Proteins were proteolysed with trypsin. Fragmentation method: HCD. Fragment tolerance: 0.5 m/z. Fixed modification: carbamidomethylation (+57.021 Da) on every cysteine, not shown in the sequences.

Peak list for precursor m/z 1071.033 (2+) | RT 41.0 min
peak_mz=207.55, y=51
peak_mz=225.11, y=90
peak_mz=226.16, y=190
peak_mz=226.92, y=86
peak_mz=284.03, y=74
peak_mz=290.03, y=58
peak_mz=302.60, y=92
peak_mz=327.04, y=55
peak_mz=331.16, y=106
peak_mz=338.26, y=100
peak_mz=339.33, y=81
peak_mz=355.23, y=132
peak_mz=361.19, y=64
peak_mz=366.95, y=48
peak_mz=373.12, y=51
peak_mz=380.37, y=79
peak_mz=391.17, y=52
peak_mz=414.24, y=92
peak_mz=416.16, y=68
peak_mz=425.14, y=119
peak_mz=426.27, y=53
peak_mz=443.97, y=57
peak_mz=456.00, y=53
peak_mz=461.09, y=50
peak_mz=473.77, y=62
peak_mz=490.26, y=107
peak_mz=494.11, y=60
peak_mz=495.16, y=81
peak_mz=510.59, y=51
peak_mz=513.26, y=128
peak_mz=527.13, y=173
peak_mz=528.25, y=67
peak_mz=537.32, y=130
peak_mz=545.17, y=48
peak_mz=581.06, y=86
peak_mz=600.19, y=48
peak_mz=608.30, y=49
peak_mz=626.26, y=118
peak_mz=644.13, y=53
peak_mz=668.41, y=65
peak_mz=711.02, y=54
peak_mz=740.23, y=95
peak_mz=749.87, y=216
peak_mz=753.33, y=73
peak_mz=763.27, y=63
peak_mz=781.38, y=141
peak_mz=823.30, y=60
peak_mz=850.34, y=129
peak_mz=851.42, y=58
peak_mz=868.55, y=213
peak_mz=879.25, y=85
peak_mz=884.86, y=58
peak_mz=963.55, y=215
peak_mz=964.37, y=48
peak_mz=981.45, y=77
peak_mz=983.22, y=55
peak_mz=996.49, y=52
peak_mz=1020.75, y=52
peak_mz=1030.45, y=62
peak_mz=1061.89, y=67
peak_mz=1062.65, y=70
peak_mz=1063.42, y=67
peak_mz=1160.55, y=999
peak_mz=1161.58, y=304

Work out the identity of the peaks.
290.03 is y2 | 355.23 is b4-H2O | 361.19 is y3 | 373.12 is b4 | 416.16 is a5 | 490.26 is y4 | 527.13 is b6-H2O | 528.25 is b6-H2O isotope | 545.17 is b6 | 581.06 is y10^2 | 626.26 is b7-H2O | 781.38 is b8 | 850.34 is b9-H2O | 851.42 is b9-H2O isotope | 868.55 is b9 | 879.25 is y7 | 963.55 is b10-H2O | 964.37 is b10-H2O isotope | 981.45 is b10 | 1160.55 is y10 | 1161.58 is y10 isotope

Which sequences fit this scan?
ISTAATVHSIPALEMEEADR
Confidence: 0.99
Other possibilities: none